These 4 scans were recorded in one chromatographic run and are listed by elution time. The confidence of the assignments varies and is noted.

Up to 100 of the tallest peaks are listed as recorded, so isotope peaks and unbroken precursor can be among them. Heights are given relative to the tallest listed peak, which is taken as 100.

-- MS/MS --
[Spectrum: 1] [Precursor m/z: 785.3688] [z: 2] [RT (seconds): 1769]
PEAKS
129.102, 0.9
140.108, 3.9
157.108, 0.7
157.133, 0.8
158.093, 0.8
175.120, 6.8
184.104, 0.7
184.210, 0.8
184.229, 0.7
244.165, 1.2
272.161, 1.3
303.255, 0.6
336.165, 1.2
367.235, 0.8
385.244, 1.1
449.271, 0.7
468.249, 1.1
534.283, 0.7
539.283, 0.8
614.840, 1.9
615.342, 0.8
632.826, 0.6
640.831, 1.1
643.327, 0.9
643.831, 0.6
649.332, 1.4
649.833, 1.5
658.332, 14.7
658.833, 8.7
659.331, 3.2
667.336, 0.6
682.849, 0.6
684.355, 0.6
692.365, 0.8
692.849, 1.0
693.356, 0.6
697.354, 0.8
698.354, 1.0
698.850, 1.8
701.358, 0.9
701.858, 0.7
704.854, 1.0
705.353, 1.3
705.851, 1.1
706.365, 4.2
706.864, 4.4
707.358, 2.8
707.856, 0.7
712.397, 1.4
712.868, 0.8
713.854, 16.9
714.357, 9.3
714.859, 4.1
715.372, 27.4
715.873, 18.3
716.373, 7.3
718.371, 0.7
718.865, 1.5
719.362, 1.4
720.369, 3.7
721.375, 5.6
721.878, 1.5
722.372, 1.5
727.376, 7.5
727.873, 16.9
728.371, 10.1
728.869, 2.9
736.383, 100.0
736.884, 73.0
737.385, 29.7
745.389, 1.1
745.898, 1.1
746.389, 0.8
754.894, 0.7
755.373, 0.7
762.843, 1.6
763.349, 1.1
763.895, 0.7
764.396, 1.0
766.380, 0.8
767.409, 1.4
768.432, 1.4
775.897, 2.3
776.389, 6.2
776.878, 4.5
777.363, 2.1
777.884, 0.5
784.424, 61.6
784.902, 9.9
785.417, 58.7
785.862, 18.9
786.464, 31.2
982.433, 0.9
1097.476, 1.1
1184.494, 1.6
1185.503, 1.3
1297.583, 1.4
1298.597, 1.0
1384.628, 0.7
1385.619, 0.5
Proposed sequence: K[Propionyl]SLSDSESDDSKSK via the M+1 peak
Certainty: 0.40
Explained peaks: 129.102 [y1-18]; 157.133 [a1]; 244.165 [a2]; 272.161 [b2]; 367.235 [b3-18]; 385.244 [b3]; 449.271 [y4]; 982.433 [y9]; 1097.476 [y10]; 1184.494 [y11]; 1185.503 [y11 iso1]; 1297.583 [y12]; 1298.597 [y12 iso1]; 1384.628 [y13]; 1385.619 [y13 iso1]

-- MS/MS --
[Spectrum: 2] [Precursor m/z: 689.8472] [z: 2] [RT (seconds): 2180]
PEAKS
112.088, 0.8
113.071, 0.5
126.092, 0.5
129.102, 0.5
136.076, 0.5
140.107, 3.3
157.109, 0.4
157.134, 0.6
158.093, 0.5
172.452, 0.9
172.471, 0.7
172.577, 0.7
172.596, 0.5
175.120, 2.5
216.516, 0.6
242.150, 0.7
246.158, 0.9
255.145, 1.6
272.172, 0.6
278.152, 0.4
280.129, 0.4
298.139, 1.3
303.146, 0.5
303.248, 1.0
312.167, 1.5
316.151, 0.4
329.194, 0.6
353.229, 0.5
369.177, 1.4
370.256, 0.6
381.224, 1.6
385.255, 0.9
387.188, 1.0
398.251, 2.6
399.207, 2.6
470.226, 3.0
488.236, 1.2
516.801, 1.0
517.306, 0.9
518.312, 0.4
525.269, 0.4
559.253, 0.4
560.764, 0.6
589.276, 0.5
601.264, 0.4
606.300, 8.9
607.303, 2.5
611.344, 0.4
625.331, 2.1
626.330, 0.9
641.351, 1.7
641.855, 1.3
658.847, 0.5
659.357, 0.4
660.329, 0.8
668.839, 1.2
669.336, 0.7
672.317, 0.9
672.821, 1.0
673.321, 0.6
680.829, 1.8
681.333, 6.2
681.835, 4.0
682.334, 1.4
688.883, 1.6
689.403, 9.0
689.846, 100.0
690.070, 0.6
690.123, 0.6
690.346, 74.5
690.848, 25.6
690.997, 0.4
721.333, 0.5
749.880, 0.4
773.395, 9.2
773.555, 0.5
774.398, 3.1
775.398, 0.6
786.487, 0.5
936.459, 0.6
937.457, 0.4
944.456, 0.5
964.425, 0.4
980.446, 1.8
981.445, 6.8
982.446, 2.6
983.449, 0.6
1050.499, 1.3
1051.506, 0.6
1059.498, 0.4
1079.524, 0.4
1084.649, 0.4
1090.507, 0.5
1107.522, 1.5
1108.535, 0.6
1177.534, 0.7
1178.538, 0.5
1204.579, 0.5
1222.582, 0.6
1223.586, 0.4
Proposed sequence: K[Propionyl]GRPYDYNGPR
Certainty: 0.85
Bonds covered: 8 of 10
Explained peaks: 112.088 [imm R-17]; 136.076 [imm Y]; 157.109 [y1-18]; 157.134 [a1]; 158.093 [y1-17]; 175.120 [y1]; 242.150 [b2]; 255.145 [y2-17]; 272.172 [y2]; 312.167 [y3-17]; 329.194 [y3]; 370.256 [a3]; 381.224 [b3-17]; 398.251 [b3]; 560.764 [y9-17^2]; 589.276 [y5-17]; 606.300 [y5]; 607.303 [y5 iso1]; 681.333 [p-17^2]; 681.835 [p-17^2 iso1]; 682.334 [p-17^2 iso2]; 689.846 [p^2]; 690.346 [p^2 iso1]; 690.848 [p^2 iso2]; 721.333 [y6]; 773.395 [b6]; 774.398 [b6 iso1]; 775.398 [b6 iso2]; 936.459 [b7]; 937.457 [b7 iso1]; 964.425 [y8-17]; 981.445 [y8]; 982.446 [y8 iso1]; 983.449 [y8 iso2]; 1050.499 [b8]; 1051.506 [b8 iso1]; 1079.524 [a9]; 1090.507 [b9-17]; 1107.522 [b9]; 1108.535 [b9 iso1]; 1177.534 [y10-17]; 1178.538 [y10-17 iso1]; 1204.579 [b10]

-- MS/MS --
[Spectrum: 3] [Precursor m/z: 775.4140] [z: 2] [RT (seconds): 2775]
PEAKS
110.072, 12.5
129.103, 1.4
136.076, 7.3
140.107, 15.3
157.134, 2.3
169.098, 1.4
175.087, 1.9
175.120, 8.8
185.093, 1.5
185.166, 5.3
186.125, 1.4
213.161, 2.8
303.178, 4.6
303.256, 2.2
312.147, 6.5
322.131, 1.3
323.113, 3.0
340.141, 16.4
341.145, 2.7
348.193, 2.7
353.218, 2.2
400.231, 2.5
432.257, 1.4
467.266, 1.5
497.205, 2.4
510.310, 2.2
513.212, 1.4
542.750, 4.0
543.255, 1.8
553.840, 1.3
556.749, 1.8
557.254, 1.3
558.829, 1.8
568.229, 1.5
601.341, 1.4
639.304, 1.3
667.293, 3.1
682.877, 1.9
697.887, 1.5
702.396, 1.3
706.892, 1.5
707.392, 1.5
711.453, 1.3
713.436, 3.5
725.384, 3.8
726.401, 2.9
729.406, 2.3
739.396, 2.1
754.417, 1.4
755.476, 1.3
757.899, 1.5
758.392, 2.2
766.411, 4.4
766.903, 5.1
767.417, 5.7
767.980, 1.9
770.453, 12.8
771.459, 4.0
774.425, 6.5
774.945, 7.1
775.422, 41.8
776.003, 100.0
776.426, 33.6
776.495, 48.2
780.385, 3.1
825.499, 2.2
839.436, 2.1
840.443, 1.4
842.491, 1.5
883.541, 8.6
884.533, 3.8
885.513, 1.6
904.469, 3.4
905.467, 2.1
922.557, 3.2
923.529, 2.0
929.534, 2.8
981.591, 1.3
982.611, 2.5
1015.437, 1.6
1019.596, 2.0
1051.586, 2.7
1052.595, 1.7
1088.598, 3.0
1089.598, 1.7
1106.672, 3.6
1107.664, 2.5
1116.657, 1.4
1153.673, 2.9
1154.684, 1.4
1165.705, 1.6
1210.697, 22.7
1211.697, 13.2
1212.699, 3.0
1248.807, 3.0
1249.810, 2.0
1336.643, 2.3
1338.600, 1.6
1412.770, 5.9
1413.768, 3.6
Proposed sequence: LVDEYSLNAGK[Propionyl]QR via the M+1 peak
Certainty: 0.40
Explained peaks: 136.076 [imm Y]; 175.120 [y1]; 185.166 [a2]; 213.161 [b2]; 303.178 [y2]; 729.406 [y6]; 842.491 [y7]; 929.534 [y8]; 1336.643 [y11]

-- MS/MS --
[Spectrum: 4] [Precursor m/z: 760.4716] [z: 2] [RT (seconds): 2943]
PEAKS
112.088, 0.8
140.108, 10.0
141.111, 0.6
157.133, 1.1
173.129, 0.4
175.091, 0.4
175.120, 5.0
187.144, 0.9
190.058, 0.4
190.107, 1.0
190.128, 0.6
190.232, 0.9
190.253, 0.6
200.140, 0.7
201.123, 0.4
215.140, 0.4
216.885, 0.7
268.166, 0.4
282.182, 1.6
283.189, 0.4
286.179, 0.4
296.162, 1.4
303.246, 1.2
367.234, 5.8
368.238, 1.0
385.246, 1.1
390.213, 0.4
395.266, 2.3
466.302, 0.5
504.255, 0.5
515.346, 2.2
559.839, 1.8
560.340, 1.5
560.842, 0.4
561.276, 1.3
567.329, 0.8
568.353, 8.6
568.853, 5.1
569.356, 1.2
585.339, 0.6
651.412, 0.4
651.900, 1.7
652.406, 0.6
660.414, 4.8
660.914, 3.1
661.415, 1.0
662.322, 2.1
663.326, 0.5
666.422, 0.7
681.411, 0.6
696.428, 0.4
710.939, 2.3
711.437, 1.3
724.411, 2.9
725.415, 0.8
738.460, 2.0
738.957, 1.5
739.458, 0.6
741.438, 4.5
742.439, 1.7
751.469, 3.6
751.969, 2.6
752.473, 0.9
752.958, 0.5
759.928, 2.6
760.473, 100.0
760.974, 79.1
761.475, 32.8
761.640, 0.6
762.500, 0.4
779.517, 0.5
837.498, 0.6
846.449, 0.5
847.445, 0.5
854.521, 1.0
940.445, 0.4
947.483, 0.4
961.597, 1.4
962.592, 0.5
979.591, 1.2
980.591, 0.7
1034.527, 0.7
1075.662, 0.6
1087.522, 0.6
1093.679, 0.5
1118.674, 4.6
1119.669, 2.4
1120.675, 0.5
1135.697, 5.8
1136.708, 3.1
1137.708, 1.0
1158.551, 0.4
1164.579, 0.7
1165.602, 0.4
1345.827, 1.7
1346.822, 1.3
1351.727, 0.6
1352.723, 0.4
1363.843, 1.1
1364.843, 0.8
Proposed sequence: VTK[Propionyl]PK[Propionyl]IPEAIRR
Certainty: 0.90
Bonds covered: 7 of 11
Explained peaks: 112.088 [imm R-17]; 173.129 [a2]; 175.120 [y1]; 201.123 [b2]; 268.166 [int. TK[Propionyl]-18]; 282.182 [int. K[Propionyl]P]; 283.189 [int. K[Propionyl]P iso1]; 286.179 [int. TK[Propionyl]]; 367.234 [b3-18]; 368.238 [b3-18 iso1]; 385.246 [b3]; 395.266 [int. PK[Propionyl]I]; 466.302 [int. K[Propionyl]PK[Propionyl]]; 515.346 [y4]; 559.839 [y9-17^2]; 560.340 [y9-17^2 iso1]; 560.842 [y9-17^2 iso2]; 567.329 [int. PEAIR]; 568.353 [y9^2]; 568.853 [y9^2 iso1]; 569.356 [y9^2 iso2]; 651.412 [y10-18^2]; 651.900 [y10-17^2]; 652.406 [y10-17^2 iso1]; 660.414 [y10^2]; 660.914 [y10^2 iso1]; 661.415 [y10^2 iso2]; 666.422 [b5]; 710.939 [y11^2]; 711.437 [y11^2 iso1]; 724.411 [y6-17]; 725.415 [y6-17 iso1]; 741.438 [y6]; 742.439 [y6 iso1]; 751.469 [p-18^2]; 751.969 [p-18^2 iso1]; 752.473 [p-18^2 iso2]; 760.473 [p^2]; 760.974 [p^2 iso1]; 761.475 [p^2 iso2]; 837.498 [y7-17]; 854.521 [y7]; 1118.674 [y9-17]; 1119.669 [y9-17 iso1]; 1120.675 [y9-17 iso2]; 1135.697 [y9]; 1136.708 [y9 iso1]; 1137.708 [y9 iso2]; 1345.827 [b11]; 1346.822 [b11 iso1]

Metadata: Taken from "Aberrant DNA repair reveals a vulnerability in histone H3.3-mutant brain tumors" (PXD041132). Biological source: Homo sapiens. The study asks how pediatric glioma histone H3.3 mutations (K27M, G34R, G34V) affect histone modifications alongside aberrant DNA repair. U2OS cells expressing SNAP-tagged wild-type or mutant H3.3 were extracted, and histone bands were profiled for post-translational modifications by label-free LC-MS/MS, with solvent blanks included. Conditions of this sample: strain: U2OS; material: cells (histone gel bands from total extract). The digesting enzyme was trypsin. Instrument = Q Exactive HF; fragmentation = HCD.